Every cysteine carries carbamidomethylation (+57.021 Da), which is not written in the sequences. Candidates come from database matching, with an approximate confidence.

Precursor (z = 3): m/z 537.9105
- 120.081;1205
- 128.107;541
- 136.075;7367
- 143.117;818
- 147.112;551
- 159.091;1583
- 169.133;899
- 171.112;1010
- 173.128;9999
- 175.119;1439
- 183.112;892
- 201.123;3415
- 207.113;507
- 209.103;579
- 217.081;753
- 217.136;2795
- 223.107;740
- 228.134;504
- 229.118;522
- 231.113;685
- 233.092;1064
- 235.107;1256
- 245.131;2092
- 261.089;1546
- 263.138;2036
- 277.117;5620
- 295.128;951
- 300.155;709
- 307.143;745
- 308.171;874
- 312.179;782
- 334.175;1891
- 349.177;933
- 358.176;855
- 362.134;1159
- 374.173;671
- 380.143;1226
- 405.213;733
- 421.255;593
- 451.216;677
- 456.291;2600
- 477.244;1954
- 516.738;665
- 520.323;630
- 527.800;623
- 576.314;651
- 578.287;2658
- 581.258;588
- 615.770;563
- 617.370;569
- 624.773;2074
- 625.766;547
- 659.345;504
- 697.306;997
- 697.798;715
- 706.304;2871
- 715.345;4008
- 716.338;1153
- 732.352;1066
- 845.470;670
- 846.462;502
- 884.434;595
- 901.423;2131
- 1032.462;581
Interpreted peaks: 136.075 (Y immonium); 159.091 (W immonium); 173.128 (a2); 175.119 (y1); 183.112 (b2-H2O); 201.123 (b2); 217.081 (internal SE); 261.089 (internal EM); 349.177 (y3); 358.176 (y6^2); 362.134 (internal YSE-H2O); 380.143 (internal YSE); 451.216 (b4); 477.244 (y4); 516.738 (y8^2); 578.287 (y5); 581.258 (y9^2); 615.770 (y10-H2O^2); 624.773 (y10^2); 697.306 (y11-H2O^2); 697.798 (y11-NH3^2); 706.304 (y11^2); 715.345 (y6); 901.423 (y7); 1032.462 (y8)
Likeliest peptide: SIYSEMWHTQSSR (confident)
PTMs: none; Chemical formula: C69H102N20O23S; Monoisotopic mass: 1610.7147 Da; Protein's organism: Homo sapiens; Neutral mass: 1610.710 Da; Order not fixed by the main ion series: S1-I2

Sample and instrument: The sample was obtained from Homo sapiens. Sample conditions: strain: K562; treatment: none (nuclear proteome); extract: nuclear extract, FASP digest; method: label-free, SAX fractionation; fraction: SAX pH 6. Fragmentation = HCD.